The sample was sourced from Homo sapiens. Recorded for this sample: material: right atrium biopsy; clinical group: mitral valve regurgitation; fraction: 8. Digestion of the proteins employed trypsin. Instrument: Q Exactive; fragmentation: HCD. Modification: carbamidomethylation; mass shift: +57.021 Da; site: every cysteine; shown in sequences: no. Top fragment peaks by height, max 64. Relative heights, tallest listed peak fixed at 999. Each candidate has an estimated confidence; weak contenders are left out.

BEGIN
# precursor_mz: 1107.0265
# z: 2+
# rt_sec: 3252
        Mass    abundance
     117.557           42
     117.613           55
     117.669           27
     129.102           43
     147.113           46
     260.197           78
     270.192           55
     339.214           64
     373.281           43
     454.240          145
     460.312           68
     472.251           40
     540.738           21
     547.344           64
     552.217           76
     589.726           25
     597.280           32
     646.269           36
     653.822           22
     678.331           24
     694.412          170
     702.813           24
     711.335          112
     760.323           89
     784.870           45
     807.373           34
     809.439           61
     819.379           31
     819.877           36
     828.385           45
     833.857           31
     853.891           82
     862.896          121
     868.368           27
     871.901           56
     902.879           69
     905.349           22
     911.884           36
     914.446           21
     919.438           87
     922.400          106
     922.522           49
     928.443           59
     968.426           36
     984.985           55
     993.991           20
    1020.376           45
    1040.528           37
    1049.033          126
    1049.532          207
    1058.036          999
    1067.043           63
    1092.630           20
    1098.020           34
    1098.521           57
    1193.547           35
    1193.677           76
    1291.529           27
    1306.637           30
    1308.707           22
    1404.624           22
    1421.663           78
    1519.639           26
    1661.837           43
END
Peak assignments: y1+ at 147.11 | y2+ at 260.20 | y3+ at 373.28 | y4+ at 460.31 | y5+ at 547.34 | y6+ at 694.41 | y7+ at 809.44 | y8+ at 922.52 | y10+ at 1092.63 | y11+ at 1193.68 | y12+ at 1308.71 | y15+ at 1661.84 | b2+ at 270.19 | b4+ at 552.22 | b7+ at 905.35 | b8+ at 1020.38 | b10++ at 589.73 | b11+ at 1291.53 | b11++ at 646.27 | b12+ at 1404.62 | b12++ at 702.81 | b13+ at 1519.64 | b13++ at 760.32 | b14++ at 833.86 | y1-H2O+ at 129.10 | b3-H3PO4+ at 339.21 | b4-H3PO4+ at 454.24 | b6-H3PO4+ at 678.33 | b7-H3PO4+ at 807.37 | b8-H3PO4+ at 922.40 | b10-H3PO4++ at 540.74 | b11-H3PO4+ at 1193.55 | b11-H3PO4++ at 597.28 | b12-H3PO4+ at 1306.64 | b12-H3PO4++ at 653.82 | b13-H3PO4+ at 1421.66 | b13-H3PO4++ at 711.34 | b14-H3PO4++ at 784.87 | b15-H3PO4++ at 828.39 | b15-H2O++ at 868.37 | b16-H3PO4++ at 871.90 | b16-H2O++ at 911.88 | b17-H3PO4++ at 928.44 | b17-H2O++ at 968.43 | b18-H3PO4++ at 984.99 | p-H3PO4++ at 1058.04 | p-H2O++ at 1098.02 | p-NH3++ at 1098.52
Possible peptides:
1. RIS(ph)DSHEDTGILDFSSLLK: 0.95
Modified residues: phosphorylation on S3 | Elemental formula: C92H150N25O36P | Theoretical neutral mass: 2212.0413 Da | Precursor error: -1.3 ppm | Matched intensity: 76% | Cleavages seen: 14 of 18 | Source protein: Myosin-binding protein C, cardiac-type (MYBPC3, Q14896) | Observed mass: 2212.038 Da